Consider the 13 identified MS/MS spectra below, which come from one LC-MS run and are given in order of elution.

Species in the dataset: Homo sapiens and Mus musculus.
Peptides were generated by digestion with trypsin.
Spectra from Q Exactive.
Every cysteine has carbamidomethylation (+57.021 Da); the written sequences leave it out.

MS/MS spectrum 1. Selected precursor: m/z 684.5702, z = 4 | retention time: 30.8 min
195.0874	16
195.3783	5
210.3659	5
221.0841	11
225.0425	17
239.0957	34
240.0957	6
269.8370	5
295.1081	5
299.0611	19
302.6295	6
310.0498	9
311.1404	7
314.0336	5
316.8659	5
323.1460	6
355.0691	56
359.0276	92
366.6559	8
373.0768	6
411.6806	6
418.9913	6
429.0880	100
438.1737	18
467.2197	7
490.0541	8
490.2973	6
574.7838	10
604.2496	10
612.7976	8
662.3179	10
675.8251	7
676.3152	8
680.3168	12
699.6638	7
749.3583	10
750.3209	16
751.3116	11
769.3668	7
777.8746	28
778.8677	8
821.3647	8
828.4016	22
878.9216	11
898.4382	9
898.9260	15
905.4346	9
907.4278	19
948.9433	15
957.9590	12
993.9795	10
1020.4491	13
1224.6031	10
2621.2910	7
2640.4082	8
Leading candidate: GHQDPSQATGTTGSSVSCTEEKKQSK, 90%
Annotated peaks: 490.2973 y4, 1224.6031 y10, 612.7976 y10++, 749.3583 y13++, 777.8746 y14++, 828.4016 y15++, 878.9216 y16++, 907.4278 y17++, 957.9590 y18++, 195.0874 b2, 323.1460 b3, 438.1737 b4, 750.3209 b7, 821.3647 b8, 769.3668 y14-NH3++, 898.4382 y17-H2O++, 898.9260 y17-NH3++, 948.9433 y18-H2O++, 604.2496 b6-H2O, 302.6295 b6-H2O++, 366.6559 b7-H2O++, 680.3168 precursor-NH3++++

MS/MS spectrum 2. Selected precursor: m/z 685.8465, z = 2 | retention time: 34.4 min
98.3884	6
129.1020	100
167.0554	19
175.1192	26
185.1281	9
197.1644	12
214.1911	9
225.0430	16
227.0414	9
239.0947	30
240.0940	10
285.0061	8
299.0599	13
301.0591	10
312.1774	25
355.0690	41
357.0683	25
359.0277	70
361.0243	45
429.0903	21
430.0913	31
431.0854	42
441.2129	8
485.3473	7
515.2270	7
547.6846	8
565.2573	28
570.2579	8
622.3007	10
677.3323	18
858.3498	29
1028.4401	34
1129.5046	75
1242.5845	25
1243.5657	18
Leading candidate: KITGLCQEEHR, 99%
Annotated peaks: 175.1192 y1, 312.1774 y2, 441.2129 y3, 570.2579 y4, 858.3498 y6, 1028.4401 y8, 1129.5046 y9, 565.2573 y9++, 1242.5845 y10, 214.1911 a2, 677.3323 precursor-NH3++

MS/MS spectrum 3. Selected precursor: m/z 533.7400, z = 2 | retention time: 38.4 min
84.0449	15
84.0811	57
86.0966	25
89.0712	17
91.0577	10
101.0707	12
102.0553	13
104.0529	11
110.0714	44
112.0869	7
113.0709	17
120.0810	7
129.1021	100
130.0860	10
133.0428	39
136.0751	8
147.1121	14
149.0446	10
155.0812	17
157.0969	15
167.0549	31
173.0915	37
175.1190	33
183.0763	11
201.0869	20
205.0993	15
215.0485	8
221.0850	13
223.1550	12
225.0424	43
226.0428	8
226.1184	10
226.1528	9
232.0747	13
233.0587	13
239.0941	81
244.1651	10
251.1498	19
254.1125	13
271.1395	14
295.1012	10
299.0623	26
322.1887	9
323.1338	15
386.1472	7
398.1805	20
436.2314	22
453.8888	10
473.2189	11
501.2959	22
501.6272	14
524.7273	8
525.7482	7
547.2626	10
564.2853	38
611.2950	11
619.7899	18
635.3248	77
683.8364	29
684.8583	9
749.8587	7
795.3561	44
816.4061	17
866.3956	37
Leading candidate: EAACAQNFR, 99%
Annotated peaks: 175.1190 y1, 322.1887 y2, 436.2314 y3, 564.2853 y4, 635.3248 y5, 795.3561 y6, 398.1805 y6++, 866.3956 y7, 201.0869 b2, 547.2626 y4-NH3, 183.0763 b2-H2O, 254.1125 b3-H2O, 102.0553 a1, 173.0915 a2, 524.7273 precursor-H2O++, 84.0449 E-H2O immonium, 101.0707 Q immonium, 112.0869 R-NH3 immonium, 120.0810 F immonium, 133.0428 C(cam) immonium

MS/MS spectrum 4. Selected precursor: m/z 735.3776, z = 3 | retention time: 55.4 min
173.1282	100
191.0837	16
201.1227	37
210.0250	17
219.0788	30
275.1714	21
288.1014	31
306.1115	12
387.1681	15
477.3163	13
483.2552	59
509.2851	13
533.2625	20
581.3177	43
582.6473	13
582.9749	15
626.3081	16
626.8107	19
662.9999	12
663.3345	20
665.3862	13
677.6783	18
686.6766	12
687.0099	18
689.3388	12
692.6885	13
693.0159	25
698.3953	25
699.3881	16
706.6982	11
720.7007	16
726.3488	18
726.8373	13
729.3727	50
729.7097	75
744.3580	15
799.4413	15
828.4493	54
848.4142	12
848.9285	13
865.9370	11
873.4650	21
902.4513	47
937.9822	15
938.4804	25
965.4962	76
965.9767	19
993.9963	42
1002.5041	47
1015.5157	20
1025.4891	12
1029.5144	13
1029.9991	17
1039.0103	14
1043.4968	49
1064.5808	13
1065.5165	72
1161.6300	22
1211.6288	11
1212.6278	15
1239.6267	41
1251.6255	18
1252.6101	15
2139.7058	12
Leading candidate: SLEEERTPTPVHYRPHGAK, 99%
Annotated peaks: 275.1714 y3, 509.2851 y5, 665.3862 y6, 828.4493 y7, 965.4962 y8, 483.2552 y8++, 1064.5808 y9, 1161.6300 y10, 581.3177 y10++, 873.4650 y15++, 937.9822 y16++, 1002.5041 y17++, 201.1227 b2, 744.3580 b6, 1043.4968 b9, 1239.6267 b11, 993.9963 b17++, 1029.5144 b18++, 726.3488 b6-H2O, 1025.4891 b9-H2O, 173.1282 a2, 1211.6288 a11, 729.3727 precursor-H2O+++, 729.7097 precursor-NH3+++, 938.4804 y16++ 13C, 1212.6278 a11 13C

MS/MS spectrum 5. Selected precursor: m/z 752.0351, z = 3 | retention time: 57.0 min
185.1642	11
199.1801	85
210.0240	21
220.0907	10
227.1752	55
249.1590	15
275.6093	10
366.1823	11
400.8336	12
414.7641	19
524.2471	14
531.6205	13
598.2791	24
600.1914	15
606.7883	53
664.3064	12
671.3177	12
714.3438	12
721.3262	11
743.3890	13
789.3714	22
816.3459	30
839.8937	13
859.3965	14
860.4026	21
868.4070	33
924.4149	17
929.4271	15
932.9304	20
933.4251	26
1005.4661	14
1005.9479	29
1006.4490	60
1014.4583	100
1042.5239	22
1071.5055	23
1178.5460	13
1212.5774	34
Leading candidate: ILYEGTHLDPERKHNGSSSN, 90%
Annotated peaks: 220.0907 y2, 1212.5774 y11, 606.7883 y11++, 664.3064 y12++, 789.3714 y14++, 839.8937 y15++, 868.4070 y16++, 932.9304 y17++, 1014.4583 y18++, 227.1752 b2, 1042.5239 b9, 598.2791 y11-NH3++, 859.3965 y16-H2O++, 924.4149 y17-NH3++, 1005.4661 y18-H2O++, 1005.9479 y18-NH3++, 199.1801 a2, 933.4251 y17++ 13C, 1006.4490 y18-NH3++ 13C

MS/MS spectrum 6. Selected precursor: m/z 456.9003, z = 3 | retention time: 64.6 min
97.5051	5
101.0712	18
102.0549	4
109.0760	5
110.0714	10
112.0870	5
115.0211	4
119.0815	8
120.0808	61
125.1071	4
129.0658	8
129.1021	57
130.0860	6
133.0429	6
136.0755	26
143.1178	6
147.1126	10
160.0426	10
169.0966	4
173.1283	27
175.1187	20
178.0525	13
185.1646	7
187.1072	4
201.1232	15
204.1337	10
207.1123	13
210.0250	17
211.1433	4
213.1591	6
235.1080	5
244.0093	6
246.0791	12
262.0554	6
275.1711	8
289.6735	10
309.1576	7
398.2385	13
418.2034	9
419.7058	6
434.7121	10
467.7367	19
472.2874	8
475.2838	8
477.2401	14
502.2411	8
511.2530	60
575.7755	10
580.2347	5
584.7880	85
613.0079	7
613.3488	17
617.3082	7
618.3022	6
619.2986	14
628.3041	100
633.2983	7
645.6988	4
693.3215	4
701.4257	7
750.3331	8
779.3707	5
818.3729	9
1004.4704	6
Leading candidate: LSFSVSRDGASSR, 99%
Annotated peaks: 175.1187 y1, 477.2401 y5, 418.2034 y8++, 467.7367 y9++, 511.2530 y10++, 584.7880 y11++, 628.3041 y12++, 201.1232 b2, 818.3729 y8-NH3, 1004.4704 y10-NH3, 619.2986 y12-H2O++, 502.2411 b10-NH3++, 173.1283 a2, 101.0712 GA-CO internal, 129.0658 GA internal, 169.0966 SV-H2O internal, 187.1072 SV internal, 207.1123 SF-CO internal, 235.1080 SF internal, 112.0870 R-NH3 immonium, 120.0808 F immonium

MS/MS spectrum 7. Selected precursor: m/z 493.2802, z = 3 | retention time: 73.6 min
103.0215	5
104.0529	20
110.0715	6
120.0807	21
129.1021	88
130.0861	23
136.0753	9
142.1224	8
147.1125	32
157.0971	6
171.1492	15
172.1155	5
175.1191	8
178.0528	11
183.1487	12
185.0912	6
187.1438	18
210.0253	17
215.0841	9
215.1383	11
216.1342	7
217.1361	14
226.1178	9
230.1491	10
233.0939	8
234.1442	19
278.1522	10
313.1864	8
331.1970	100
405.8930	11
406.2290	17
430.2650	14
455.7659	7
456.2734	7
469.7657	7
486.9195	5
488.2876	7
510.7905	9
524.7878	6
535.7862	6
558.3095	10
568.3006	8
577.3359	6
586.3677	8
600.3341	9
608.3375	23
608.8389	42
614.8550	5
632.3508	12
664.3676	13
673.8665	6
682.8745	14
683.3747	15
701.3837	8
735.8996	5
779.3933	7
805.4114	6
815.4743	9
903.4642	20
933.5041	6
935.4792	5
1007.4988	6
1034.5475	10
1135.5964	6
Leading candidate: ITKKDIDSFVPSK, 99%
Annotated peaks: 147.1125 y1, 234.1442 y2, 331.1970 y3, 430.2650 y4, 577.3359 y5, 664.3676 y6, 779.3933 y7, 1007.4988 y9, 1135.5964 y10, 568.3006 y10++, 632.3508 y11++, 682.8745 y12++, 215.1383 b2, 524.7878 b9++, 129.1021 y1-H2O, 130.0861 y1-NH3, 216.1342 y2-H2O, 313.1864 y3-H2O, 157.0971 y3-H2O++, 673.8665 y12-H2O++, 187.1438 a2, 120.0807 F immonium, 683.3747 y12++ 13C

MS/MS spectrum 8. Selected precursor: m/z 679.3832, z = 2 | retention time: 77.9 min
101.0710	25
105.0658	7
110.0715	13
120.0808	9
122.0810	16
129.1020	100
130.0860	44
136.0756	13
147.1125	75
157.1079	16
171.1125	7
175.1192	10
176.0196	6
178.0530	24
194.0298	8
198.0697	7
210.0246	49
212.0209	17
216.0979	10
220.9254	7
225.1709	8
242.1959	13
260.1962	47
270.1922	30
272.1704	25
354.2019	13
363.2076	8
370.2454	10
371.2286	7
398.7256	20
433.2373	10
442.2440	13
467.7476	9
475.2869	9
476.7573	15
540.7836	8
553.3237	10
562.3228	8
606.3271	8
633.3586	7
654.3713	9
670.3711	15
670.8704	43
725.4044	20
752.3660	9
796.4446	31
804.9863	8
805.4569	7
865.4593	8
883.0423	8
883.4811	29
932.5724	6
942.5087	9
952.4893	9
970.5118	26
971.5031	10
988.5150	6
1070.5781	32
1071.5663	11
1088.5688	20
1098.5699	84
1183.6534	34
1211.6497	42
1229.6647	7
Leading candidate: RIPWTAASSQLK, 99%
Annotated peaks: 147.1125 y1, 260.1962 y2, 475.2869 y4, 562.3228 y5, 633.3586 y6, 1088.5688 y10, 270.1922 b2, 553.3237 b4, 654.3713 b5, 725.4044 b6, 363.2076 b6++, 796.4446 b7, 398.7256 b7++, 883.4811 b8, 442.2440 b8++, 970.5118 b9, 1098.5699 b10, 1211.6497 b11, 606.3271 b11++, 129.1020 y1-H2O, 130.0860 y1-NH3, 370.2454 y3-H2O, 371.2286 y3-NH3, 1183.6534 y11-H2O, 354.2019 b6-H2O++, 865.4593 b8-H2O, 433.2373 b8-H2O++, 952.4893 b9-H2O, 476.7573 b9-H2O++, 540.7836 b10-H2O++, 242.1959 a2, 942.5087 a9, 1070.5781 a10, 670.3711 precursor-H2O++, 670.8704 precursor-NH3++, 216.0979 SQ internal, 101.0710 Q immonium

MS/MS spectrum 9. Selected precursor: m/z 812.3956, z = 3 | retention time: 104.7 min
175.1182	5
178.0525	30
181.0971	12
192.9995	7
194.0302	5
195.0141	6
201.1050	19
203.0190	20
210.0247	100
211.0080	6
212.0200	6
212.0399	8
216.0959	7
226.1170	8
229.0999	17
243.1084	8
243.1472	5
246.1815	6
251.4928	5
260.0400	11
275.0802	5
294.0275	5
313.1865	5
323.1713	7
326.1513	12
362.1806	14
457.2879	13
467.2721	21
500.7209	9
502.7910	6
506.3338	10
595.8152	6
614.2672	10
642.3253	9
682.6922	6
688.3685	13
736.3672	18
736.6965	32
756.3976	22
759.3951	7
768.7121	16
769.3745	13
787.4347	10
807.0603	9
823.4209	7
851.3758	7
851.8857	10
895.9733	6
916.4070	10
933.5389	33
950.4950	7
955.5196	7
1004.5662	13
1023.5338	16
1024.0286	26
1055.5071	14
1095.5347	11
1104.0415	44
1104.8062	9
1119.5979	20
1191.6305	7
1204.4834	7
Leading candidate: MPPPQAFTCNTADAPSKDIFVK, 90%
Annotated peaks: 246.1815 y2, 506.3338 y4, 933.5389 y8, 467.2721 y8++, 1004.5662 y9, 502.7910 y9++, 1119.5979 y10, 595.8152 y11++, 1055.5071 y19++, 1104.0415 y20++, 736.3672 y20+++, 768.7121 y21+++, 229.0999 b2, 326.1513 b3, 769.3745 b7, 1095.5347 y20-NH3++, 201.1050 a2, 313.1865 PSK internal, 323.1713 PPQ internal, 642.3253 PPQAFT internal, 688.3685 PSKDIF internal, 736.6965 y20+++ 13C

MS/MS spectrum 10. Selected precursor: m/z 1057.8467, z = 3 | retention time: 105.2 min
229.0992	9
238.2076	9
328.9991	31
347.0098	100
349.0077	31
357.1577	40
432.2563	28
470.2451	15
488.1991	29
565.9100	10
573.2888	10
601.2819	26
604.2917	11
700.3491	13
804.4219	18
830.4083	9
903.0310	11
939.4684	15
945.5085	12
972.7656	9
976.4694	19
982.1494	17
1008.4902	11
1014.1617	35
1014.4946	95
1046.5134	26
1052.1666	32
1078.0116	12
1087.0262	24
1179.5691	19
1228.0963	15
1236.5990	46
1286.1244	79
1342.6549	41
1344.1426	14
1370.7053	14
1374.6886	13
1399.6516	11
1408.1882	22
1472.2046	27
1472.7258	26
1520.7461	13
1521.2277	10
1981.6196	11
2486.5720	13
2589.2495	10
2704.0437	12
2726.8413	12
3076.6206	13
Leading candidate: MPQMIVNWQQQQRENWEKAQADKER, 90%
Annotated peaks: 432.2563 y3, 945.5085 y8, 1374.6886 y11, 830.4083 y13++, 1179.5691 y18++, 1236.5990 y19++, 1286.1244 y20++, 1342.6549 y21++, 1408.1882 y22++, 1472.2046 y23++, 1520.7461 y24++, 1014.1617 y24+++, 229.0992 b2, 357.1577 b3, 488.1991 b4, 601.2819 b5, 700.3491 b6, 1078.0116 y17-NH3++, 573.2888 a5, 1052.1666 precursor-NH3+++, 470.2451 PQMI internal, 1014.4946 y24+++ 13C

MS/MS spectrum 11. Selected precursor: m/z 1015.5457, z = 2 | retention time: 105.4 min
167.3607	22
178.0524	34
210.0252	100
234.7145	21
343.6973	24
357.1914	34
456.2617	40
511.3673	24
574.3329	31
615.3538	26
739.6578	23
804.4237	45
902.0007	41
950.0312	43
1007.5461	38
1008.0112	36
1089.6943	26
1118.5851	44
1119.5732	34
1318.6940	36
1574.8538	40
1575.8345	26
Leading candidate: MPKVQQTVQDLFGRAPSK, 90%
Annotated peaks: 615.3538 y6, 1118.5851 y10, 1318.6940 y12, 1574.8538 y14, 950.0312 y17++, 357.1914 b3, 456.2617 b4

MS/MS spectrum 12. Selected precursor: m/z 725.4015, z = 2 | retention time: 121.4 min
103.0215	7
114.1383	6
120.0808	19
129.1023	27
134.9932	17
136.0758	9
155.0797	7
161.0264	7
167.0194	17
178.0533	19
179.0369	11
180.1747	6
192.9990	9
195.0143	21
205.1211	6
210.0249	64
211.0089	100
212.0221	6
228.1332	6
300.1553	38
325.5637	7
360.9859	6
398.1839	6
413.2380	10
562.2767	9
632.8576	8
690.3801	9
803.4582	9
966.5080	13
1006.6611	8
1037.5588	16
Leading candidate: ADLIAYLKKATNE, 99%
Annotated peaks: 562.2767 y5, 690.3801 y6, 803.4582 y7, 966.5080 y8, 1037.5588 y9, 300.1553 b3, 413.2380 b4, 136.0758 Y immonium

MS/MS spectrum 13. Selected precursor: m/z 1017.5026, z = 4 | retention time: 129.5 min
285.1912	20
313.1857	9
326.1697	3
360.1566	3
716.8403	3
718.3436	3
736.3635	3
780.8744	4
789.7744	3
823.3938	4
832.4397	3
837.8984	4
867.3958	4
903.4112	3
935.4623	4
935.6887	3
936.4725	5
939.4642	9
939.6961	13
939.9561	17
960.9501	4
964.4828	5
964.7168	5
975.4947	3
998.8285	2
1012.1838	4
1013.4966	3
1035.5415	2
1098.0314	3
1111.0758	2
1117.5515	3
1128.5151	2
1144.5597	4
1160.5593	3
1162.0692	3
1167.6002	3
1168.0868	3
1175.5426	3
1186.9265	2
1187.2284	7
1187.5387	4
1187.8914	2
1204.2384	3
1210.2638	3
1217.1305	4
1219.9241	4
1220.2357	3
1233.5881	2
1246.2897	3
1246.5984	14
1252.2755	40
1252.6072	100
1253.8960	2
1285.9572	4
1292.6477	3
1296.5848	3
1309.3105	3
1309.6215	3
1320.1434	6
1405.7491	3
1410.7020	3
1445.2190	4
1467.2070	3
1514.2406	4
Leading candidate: AAAVPVEFQEHHLSEVQNMASEEKLEQVLSSMKENK, 90%
Annotated peaks: 736.3635 y6, 823.3938 y7, 936.4725 y8, 1035.5415 y9, 1292.6477 y11, 1405.7491 y12, 975.4947 y17++, 1098.0314 y19++, 1162.0692 y20++, 1219.9241 y31+++, 1252.2755 y32+++, 313.1857 b4, 718.3436 y6-H2O, 285.1912 a4, 326.1697 PVE internal, 1252.6072 y32+++ 13C